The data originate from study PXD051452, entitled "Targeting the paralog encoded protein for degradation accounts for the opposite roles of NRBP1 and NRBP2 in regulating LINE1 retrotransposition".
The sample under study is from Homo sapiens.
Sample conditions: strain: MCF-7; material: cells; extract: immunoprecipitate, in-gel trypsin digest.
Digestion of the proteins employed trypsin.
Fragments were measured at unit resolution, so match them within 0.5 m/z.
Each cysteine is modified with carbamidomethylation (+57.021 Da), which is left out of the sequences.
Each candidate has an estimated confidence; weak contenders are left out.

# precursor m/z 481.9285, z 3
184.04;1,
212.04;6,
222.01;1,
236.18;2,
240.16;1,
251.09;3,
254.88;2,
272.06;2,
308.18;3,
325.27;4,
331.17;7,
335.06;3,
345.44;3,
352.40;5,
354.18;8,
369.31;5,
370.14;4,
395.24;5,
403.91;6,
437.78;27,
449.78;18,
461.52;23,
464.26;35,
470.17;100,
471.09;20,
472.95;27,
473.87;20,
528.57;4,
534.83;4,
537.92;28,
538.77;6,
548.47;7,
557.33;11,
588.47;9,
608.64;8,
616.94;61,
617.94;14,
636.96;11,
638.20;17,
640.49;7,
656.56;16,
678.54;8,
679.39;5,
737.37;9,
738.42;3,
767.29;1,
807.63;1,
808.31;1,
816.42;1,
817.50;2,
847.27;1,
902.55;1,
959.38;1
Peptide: [Delta:H(2)C(2)]-ANGTTVHVGIHPSK
Est. probability: 85%
Alternatives: n/a
Theoretical neutral mass: 1442.7630 Da; Explained intensity: 38%; Bonds covered: 8 of 13; Observed mass: 1442.764 Da; Order not shown by the fragments: T5-V6, G9-H11, P12-K14
Labelled peaks: 331.17 y3, 638.20 y6, 737.37 y7, 369.31 y7++, 437.78 y8++, 537.92 y10++, 588.47 y11++, 616.94 y12++, 449.78 y13+++, 212.04 b2, 370.14 b4, 354.18 b7++, 403.91 b8++, 557.33 b11++, 251.09 b3-H2O, 738.42 y7 isotope